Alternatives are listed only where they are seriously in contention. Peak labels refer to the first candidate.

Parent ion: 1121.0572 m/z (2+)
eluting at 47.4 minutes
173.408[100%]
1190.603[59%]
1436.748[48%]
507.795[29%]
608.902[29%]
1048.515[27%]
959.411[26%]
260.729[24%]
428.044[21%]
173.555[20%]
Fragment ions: 1048.515 -> y10, 1190.603 -> y12, 1436.748 -> y14
Possible sequences: {"YGLGADEVFVAAAFADEGPTIK": "about even, 60%", "none of these": "about even, 40%"}

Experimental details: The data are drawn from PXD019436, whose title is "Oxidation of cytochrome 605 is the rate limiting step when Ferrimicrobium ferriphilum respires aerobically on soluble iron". The sample derives from Ferrimicrobium acidiphilum DSM 19497. Conditions of this sample: strain: DSM 19497; material: cells. The proteins had been digested by trypsin. Fragmentation was carried out by HCD, with Orbitrap Fusion as the instrument.